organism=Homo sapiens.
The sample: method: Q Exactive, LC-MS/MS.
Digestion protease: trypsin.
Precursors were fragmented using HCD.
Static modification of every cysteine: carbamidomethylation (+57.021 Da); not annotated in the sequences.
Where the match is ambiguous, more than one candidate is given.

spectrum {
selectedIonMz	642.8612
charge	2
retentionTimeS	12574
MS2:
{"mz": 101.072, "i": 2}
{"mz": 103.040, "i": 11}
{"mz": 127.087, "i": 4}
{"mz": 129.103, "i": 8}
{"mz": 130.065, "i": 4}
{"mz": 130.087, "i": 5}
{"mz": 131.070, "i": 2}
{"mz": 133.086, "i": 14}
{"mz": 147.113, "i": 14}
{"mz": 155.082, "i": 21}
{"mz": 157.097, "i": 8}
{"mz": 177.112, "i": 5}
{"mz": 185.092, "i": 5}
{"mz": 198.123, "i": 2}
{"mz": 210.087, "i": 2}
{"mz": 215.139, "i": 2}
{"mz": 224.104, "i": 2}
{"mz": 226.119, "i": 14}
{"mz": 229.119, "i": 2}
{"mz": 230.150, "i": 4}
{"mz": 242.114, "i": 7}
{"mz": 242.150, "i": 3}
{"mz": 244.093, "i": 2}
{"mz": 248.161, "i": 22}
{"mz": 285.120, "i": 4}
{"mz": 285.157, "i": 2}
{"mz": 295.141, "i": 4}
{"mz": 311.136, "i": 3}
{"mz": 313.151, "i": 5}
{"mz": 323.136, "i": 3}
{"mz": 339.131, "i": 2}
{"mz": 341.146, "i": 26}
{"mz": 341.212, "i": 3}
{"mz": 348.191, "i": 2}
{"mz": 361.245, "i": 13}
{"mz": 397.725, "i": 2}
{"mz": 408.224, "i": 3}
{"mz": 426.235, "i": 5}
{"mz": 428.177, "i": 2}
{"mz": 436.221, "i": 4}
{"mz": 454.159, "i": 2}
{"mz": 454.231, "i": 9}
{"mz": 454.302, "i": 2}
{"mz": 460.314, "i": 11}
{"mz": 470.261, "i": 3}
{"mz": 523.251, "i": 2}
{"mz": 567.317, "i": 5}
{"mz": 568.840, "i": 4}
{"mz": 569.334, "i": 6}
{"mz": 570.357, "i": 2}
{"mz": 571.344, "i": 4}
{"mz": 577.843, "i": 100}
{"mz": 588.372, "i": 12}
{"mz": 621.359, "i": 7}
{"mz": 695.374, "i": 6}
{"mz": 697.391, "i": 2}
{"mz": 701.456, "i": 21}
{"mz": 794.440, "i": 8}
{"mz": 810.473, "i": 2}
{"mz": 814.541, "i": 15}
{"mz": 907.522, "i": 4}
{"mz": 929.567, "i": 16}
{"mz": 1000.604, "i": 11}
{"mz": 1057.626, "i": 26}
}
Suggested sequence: [+43.0058]-SPGADLLQVLTK
Estimated confidence: near certain
Theoretical neutral mass: 1283.7085 Da; Precursor error: -0.5 ppm; Bonds covered: 11 of 11; From protein: Triokinase/FMN cyclase (TKFC, Q3LXA3); Residues: 511-522; Stretches of unproven order: none
Assignments:
- 101.07: immonium Q
- 127.09: internal-PG-28
- 129.10: y1-18
- 130.09: y1-17
- 147.11: y1
- 155.08: internal-PG
- 210.09: b2-18
- 215.14: internal-LT
- 226.12: internal-PGA
- 229.12: internal-DL
- 230.15: y2-18
- 242.15: internal-LQ
- 244.09: internal-GAD
- 248.16: y2
- 285.12: b3
- 341.15: internal-PGAD
- 361.25: y3
- 454.23: internal-PGADL
- 454.30: internal-LLQV
- 460.31: y4
- 470.26: internal-DLLQ
- 567.32: internal-PGADLL
- 568.84: y11-18^2
- 569.33: y11-17^2
- 570.36: y5-18
- 571.34: y5-17
- 577.84: y11^2
- 588.37: y5
- 701.46: y6
- 814.54: y7
- 929.57: y8
- 1000.60: y9
- 1057.63: y10